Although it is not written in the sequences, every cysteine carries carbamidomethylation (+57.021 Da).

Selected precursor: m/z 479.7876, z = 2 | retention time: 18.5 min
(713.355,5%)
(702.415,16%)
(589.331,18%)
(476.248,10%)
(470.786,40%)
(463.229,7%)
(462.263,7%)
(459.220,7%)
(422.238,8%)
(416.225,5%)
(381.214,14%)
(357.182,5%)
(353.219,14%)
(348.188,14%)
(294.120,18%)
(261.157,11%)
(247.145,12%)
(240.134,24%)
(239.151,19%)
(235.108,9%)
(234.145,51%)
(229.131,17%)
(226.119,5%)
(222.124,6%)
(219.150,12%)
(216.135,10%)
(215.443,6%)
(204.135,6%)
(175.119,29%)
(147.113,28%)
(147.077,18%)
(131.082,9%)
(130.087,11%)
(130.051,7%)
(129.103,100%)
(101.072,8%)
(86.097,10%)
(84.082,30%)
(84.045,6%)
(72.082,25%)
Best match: QKILQSNK 0.99
PTMs: none | Elemental formula: C41H75N13O13 | Cleavages seen: 6 of 7 | Source protein: Uncharacterized protein (Esi_0148_0063, D8LFF2) | Protein positions: 163-170 | Species: Ectocarpus siliculosus
Annotation: Q-17 immonium (84.05), K-17 immonium (84.08), L/I immonium (86.10), a1 (101.07), y1-18 (129.10), y1-17 (130.09), y1 (147.11), b2-18 (239.15), b2-17 (240.13), y2 (261.16), y3 (348.19), b3-17 (353.22), y4-17 (459.22), precursor-18^2 (470.79), y4 (476.25), y5 (589.33), y6 (702.42)

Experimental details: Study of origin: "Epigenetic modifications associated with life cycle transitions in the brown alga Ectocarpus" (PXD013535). Source species: Ectocarpus siliculosus. Experimental condition: strain: Ec32; material: histones from isolated nuclei; extract: acid-extracted histones, SDS-PAGE gel band, protease digest. The protease here was trypsin. Fragment spectra were generated by HCD and measured on Q Exactive HF-X.